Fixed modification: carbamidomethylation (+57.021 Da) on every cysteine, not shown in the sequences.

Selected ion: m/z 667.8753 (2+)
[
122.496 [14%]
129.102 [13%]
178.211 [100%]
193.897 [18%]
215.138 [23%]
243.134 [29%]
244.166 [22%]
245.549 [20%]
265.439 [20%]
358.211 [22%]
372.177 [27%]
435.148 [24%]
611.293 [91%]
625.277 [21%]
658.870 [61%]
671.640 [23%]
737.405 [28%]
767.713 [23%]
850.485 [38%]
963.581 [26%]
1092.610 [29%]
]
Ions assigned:
- 244.166: y2
- 358.211: y3
- 737.405: y5
- 850.485: y6
- 963.581: y7
- 1092.610: y8
- 243.134: b2
- 372.177: b3
- 129.102: y1-H2O
- 215.138: a2
- 658.870: p-H2O++
Candidate: ELELLK[+114.0429]HNPK [0.99]
Precursor mass error: +0.5 ppm
Backbone bonds with an ion: 6 of 9
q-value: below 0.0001
Protein match: Ubiquitin carboxyl-terminal hydrolase 22 (USP22, Q9UPT9)
Position in protein: 154-163
Precursor neutral mass: 1333.736 Da

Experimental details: Sample from Homo sapiens. Sample conditions: strain: HEK293T; material: cells; genotype: mysterin wild type overexpression; extract: K-ε-GG ubiquitin remnant peptide enrichment. enzyme=trypsin. Which instrument and fragmentation? Orbitrap Fusion Lumos and HCD.